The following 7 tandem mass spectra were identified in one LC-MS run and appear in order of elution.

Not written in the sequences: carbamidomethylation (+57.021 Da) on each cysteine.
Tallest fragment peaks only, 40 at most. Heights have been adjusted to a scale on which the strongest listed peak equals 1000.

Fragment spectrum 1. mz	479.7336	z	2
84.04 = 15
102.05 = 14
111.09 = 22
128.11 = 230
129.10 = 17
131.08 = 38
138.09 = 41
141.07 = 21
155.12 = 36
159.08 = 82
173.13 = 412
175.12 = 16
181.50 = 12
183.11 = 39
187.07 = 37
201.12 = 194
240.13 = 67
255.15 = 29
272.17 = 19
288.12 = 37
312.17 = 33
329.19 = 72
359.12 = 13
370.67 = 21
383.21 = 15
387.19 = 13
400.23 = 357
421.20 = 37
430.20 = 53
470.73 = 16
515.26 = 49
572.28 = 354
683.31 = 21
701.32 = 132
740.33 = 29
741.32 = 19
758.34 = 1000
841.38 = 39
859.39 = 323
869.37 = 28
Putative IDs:
  VTGEGDAGPR (99%)
Cleavages seen: 9 of 9; Observed mass: 957.453 Da
Fragment matches:
* 758.34 = y8
* 173.13 = a2
* 400.23 = y4
* 572.28 = y6
* 859.39 = y9
* 201.12 = b2
* 701.32 = y7
* 159.08 = int(TG)
* 329.19 = y3
* 240.13 = b3-H2O
* 430.20 = y9(2+)
* 515.26 = y5
* 841.38 = y9-H2O
* 183.11 = b2-H2O
* 131.08 = int(TG-CO)
* 187.07 = int(GE)
* 421.20 = y9-H2O(2+)
* 288.12 = int(TGE)
* 312.17 = y3-NH3
* 255.15 = y2-NH3
* 740.33 = y8-H2O
* 141.07 = int(TG-H2O)
* 683.31 = y7-H2O
* 370.67 = y8-H2O(2+)
* 741.32 = y8-NH3
* 272.17 = y2
* 175.12 = y1
* 470.73 = p-H2O(2+)
* 383.21 = y4-NH3
* 84.04 = imm E-H2O
* 102.05 = imm E
* 359.12 = int(GEGD)
* 387.19 = b4

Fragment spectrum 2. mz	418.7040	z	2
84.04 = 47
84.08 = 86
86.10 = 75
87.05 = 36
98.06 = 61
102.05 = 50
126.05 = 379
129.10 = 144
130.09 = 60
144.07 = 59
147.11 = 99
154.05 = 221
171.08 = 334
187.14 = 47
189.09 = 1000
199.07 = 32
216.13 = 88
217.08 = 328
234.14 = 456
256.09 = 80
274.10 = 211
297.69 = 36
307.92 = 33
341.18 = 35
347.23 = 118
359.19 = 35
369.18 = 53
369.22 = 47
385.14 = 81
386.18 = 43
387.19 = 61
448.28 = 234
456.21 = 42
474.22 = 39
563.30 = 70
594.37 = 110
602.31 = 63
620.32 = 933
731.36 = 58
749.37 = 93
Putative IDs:
  SEGDTLSK (99%)
Cleavages seen: 7 of 7; Observed mass: 835.393 Da
Fragment matches:
* 189.09 = a2
* 620.32 = y6
* 234.14 = y2
* 217.08 = b2
* 448.28 = y4
* 274.10 = b3
* 129.10 = y1-H2O
* 347.23 = y3
* 147.11 = y1
* 749.37 = y7
* 216.13 = y2-H2O
* 84.08 = imm K-NH3
* 256.09 = b3-H2O
* 86.10 = imm L/I
* 563.30 = y5
* 602.31 = y6-H2O
* 387.19 = int(GDTL)
* 130.09 = y1-NH3
* 731.36 = y7-H2O
* 102.05 = imm E
* 84.04 = imm E-H2O
* 199.07 = b2-H2O

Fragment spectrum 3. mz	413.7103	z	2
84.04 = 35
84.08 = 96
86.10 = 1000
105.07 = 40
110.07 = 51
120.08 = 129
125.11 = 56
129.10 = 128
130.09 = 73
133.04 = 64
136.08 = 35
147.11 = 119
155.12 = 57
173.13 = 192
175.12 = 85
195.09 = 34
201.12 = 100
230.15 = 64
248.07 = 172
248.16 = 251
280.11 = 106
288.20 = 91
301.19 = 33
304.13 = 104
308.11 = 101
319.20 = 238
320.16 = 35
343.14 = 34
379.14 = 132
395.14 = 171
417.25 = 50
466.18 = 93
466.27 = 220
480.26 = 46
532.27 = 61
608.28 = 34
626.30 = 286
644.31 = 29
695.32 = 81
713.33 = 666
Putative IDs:
  LSCFATK (99%)
Cleavages seen: 6 of 6; Observed mass: 825.406 Da
Fragment matches:
* 86.10 = imm L/I
* 713.33 = y6
* 626.30 = y5
* 248.16 = y2
* 319.20 = y3
* 466.27 = y4
* 173.13 = a2
* 248.07 = int(SC)
* 395.14 = int(SCF)
* 379.14 = int(CFA)
* 120.08 = imm F
* 129.10 = y1-H2O
* 147.11 = y1
* 280.11 = int(CF-CO)
* 308.11 = int(CF)
* 201.12 = b2
* 84.08 = imm K-NH3
* 466.18 = int(SCFA)
* 695.32 = y6-H2O
* 130.09 = y1-NH3
* 133.04 = imm C(cam)
* 230.15 = y2-H2O
* 320.16 = int(FAT)
* 343.14 = b3-H2O
* 608.28 = y5-H2O
* 301.19 = y3-H2O

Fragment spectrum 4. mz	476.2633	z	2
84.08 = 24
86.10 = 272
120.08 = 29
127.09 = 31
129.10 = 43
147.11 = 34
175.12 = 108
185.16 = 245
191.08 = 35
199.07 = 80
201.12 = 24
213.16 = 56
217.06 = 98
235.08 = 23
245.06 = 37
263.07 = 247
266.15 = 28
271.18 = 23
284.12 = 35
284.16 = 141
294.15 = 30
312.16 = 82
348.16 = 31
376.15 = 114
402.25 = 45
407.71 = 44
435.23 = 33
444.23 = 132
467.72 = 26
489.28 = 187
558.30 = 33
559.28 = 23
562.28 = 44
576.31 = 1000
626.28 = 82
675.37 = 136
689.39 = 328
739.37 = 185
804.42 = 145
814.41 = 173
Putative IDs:
  LVLSM(+15.99)SASK (90%)
Cleavages seen: 3 of 8; Observed mass: 950.512 Da
Fragment matches:
* 86.10 = imm L/I
* 185.16 = a2
* 739.37 = y7
* 675.37 = y7-CH4SO
* 626.28 = y6
* 213.16 = b2
* 562.28 = y6-CH4SO
* 129.10 = y1-H2O
* 147.11 = y1
* 84.08 = imm K-NH3
Apparently also in the isolation window: M(+15.99)DISSNIR (2+), giving y1 175.12, b2 263.07, b3 376.15, y3 402.25, y4 489.28, y5 576.31, y6 689.39, y7 804.42

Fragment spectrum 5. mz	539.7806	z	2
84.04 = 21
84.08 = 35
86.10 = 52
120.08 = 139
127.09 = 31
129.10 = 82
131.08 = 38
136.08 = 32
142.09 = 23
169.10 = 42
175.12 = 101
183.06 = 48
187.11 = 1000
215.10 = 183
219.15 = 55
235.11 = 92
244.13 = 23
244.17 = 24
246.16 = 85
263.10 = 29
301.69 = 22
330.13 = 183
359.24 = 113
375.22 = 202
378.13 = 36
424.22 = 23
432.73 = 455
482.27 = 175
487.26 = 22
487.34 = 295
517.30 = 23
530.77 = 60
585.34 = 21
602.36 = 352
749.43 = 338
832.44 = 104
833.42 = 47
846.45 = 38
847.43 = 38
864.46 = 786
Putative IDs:
  DVDFDKIAR (99%)
Cleavages seen: 8 of 8; Observed mass: 1077.547 Da
Fragment matches:
* 187.11 = a2
* 864.46 = y7
* 432.73 = y7(2+)
* 602.36 = y5
* 749.43 = y6
* 487.34 = y4
* 375.22 = y6(2+)
* 215.10 = b2
* 330.13 = b3
* 482.27 = y8(2+)
* 120.08 = imm F
* 359.24 = y3
* 175.12 = y1
* 235.11 = int(DF-CO)
* 246.16 = y2
* 530.77 = p-H2O(2+)
* 86.10 = imm L/I
* 846.45 = y7-H2O
* 847.43 = y7-NH3
* 378.13 = int(DFD)
* 84.08 = imm K-NH3
* 263.10 = int(DF)
* 244.17 = y4(2+)
* 424.22 = y7-NH3(2+)
* 244.13 = int(DK)
* 301.69 = y5(2+)
* 585.34 = y5-NH3

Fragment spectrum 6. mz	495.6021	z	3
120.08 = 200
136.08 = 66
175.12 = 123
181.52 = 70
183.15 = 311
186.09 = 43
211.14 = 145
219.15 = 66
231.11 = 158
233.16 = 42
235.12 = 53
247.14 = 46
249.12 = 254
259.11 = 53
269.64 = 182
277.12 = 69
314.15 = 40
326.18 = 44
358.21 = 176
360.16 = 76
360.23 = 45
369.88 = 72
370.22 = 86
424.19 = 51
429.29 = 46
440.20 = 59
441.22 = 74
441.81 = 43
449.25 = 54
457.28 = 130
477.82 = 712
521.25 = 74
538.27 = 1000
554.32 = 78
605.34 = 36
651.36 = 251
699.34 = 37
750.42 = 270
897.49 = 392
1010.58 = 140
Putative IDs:
  EFTPLFVIPHER (99%)
Cleavages seen: 9 of 11; Observed mass: 1483.784 Da
Fragment matches:
* 538.27 = y4
* 897.49 = y7
* 183.15 = int(PL-CO)
* 750.42 = y6
* 249.12 = a2
* 651.36 = y5
* 120.08 = imm F
* 269.64 = y4(2+)
* 358.21 = int(PLF)
* 211.14 = int(PL)
* 1010.58 = y8
* 457.28 = int(PLFV)
* 175.12 = y1
* 370.22 = y9(3+) isotope
* 554.32 = y9(2+)
* 360.16 = b3-H2O
* 441.22 = y3
* 521.25 = y4-NH3
* 369.88 = y9(3+)
* 277.12 = b2
* 219.15 = int(FV-CO)
* 449.25 = y7(2+)
* 259.11 = b2-H2O
* 235.12 = int(PH)
* 424.19 = y3-NH3
* 247.14 = int(FV)
* 360.23 = int(LFV)
* 326.18 = y5(2+)

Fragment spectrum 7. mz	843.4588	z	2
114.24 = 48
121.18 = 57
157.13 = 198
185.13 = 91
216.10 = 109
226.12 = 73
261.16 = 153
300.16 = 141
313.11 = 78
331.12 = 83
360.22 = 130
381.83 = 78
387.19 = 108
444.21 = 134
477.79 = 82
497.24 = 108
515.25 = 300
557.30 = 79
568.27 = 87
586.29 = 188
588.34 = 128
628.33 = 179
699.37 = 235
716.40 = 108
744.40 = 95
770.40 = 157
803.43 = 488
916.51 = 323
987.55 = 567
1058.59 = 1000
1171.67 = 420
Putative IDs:
  ALDSQIAALSQDIVNK (99%)
Cleavages seen: 12 of 15; Observed mass: 1684.903 Da
Fragment matches:
* 1058.59 = y10
* 987.55 = y9
* 803.43 = y7
* 1171.67 = y11
* 916.51 = y8
* 515.25 = b5
* 699.37 = b7
* 157.13 = a2
* 628.33 = b6
* 770.40 = b8
* 261.16 = y2
* 300.16 = b3
* 444.21 = int(LDSQ)
* 360.22 = y3
* 588.34 = y5
* 216.10 = int(SQ)
* 497.24 = b5-H2O
* 716.40 = y6
* 387.19 = b4
* 185.13 = b2
* 331.12 = int(DSQ)
* 313.11 = int(DSQ-H2O)

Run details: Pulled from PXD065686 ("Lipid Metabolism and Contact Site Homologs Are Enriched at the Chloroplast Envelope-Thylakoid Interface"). Sample source (organism): Lathyrus oleraceus. The sample: material: chloroplast membrane fraction; extract: sucrose gradient membrane fraction, in-gel tryptic digest. The peptides result from digestion with trypsin. Instrument: Orbitrap Eclipse.